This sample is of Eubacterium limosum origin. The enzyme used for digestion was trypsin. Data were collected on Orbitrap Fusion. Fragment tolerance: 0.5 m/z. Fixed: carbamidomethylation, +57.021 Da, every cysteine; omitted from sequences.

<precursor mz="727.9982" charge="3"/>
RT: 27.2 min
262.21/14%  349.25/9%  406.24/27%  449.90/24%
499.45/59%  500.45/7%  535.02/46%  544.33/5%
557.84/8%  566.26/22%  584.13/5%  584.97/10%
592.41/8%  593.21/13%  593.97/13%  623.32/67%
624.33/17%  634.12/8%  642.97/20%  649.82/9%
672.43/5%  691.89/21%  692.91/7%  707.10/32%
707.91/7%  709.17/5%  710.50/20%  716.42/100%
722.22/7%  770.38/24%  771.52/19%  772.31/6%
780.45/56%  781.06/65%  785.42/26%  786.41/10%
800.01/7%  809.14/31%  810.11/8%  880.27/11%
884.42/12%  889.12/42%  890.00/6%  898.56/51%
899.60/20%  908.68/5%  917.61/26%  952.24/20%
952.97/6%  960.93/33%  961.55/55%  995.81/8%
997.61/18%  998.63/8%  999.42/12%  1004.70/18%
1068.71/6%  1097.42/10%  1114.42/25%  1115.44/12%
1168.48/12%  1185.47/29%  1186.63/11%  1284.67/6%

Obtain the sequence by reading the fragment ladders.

For precursor m/z 727.9982 and charge 3+: neutral mass 2180.973 Da.

Take water plus a proton (19.018) as the start and read the y series from the C-terminus:
y2 262.21: +243.19 = a gap, perhaps D + K/Q, or E + N, or G + W, or R + S
y3 349.25: +87.04 = S
y4 406.24: +56.99 = G
y5 566.26: +160.02 = C(+57.02)
y6 623.32: +57.06 = G
y7 770.38: +147.06 = F
y8 884.42: +114.04 = N
y9 999.42: +115.00 = D
y10 1114.42: +115.00 = D
y11 1185.47: +71.05 = A
y12 1284.67: +99.20 = V
From the final y ion to the whole peptide (MH+): 897.31 = residues left unassigned

b series, read from the N-terminus, starting from a proton (1.007):
b(n) 672.43: +671.42 = residues left unassigned
b(n) 785.42: +112.99 = L/I
b(n) 898.56: +113.14 = L/I
b(n) 997.61: +99.05 = V
b(n) 1068.71: +71.10 = A

Putting the steps together: <671.42>LLVADDNFGCGS<243.19>. This is not a full sequence. L = Leu or Ile.

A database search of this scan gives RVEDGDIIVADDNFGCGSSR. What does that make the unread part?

Gap 671.42 -> RVEDGD (671.287)
Gap 243.19 -> SR (243.133)
Calculated mass 2180.976 Da; observed 2180.973 Da.

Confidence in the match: 99%
Peak labels: 262.21: y2; 349.25: y3; 406.24: y4; 566.26: y5; 623.32: y6; 770.38: y7; 884.42: y8; 999.42: y9; 1114.42: y10; 557.84: y10^2; 1185.47: y11; 593.21: y11^2; 1284.67: y12; 642.97: y12^2; 672.43: b6; 785.42: b7; 898.56: b8; 449.90: b8^2; 997.61: b9; 499.45: b9^2; 1068.71: b10; 535.02: b10^2; 592.41: b11^2; 649.82: b12^2; 707.10: b13^2; 780.45: b14^2; 809.14: b15^2; 889.12: b16^2; 917.61: b17^2; 960.93: b18^2; 1097.42: y10-NH3; 1168.48: y11-NH3; 800.01: b15-H2O^2; 908.68: b17-H2O^2; 1004.70: b19^2 or y19-H2O^2; 722.22: precursor-H2O^3; 624.33: y6 M+1; 786.41: b7 M+1; 998.63: b9 M+1; 1115.44: y10 M+1; 1186.63: y11 M+1